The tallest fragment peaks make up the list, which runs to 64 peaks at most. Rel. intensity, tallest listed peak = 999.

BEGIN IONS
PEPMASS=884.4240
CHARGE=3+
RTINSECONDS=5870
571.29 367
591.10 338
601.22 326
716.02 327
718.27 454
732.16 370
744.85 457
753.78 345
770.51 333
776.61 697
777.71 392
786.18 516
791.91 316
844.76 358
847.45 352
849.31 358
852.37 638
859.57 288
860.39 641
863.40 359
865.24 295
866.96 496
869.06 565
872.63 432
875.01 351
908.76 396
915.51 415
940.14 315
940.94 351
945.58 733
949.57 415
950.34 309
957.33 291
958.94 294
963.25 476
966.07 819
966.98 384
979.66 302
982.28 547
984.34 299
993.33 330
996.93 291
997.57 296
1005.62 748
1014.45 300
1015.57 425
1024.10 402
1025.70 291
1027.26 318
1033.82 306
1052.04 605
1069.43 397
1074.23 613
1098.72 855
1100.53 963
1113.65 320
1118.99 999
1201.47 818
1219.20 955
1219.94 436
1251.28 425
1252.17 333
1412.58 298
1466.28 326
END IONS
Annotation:
m/z 776.61: y13^2 or b15^2
m/z 996.93: b19-17^2 or b19-18^2
m/z 1005.62: b19^2
m/z 1098.72: b20^2
m/z 1100.53: y9 or b11
m/z 1113.65: y20^2
Peptide candidates: {"NACHSNVTTATKADHWSQGWAPLR": 0.20, "YNAC[+57.0215]HVVPIKNLEEHEAVC[+57.0215]VNR": 0.15}

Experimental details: The peptides come from proteins digested with trypsin. The spectra were recorded with CID fragmentation. MS2 resolution: low (0.5 m/z tolerance).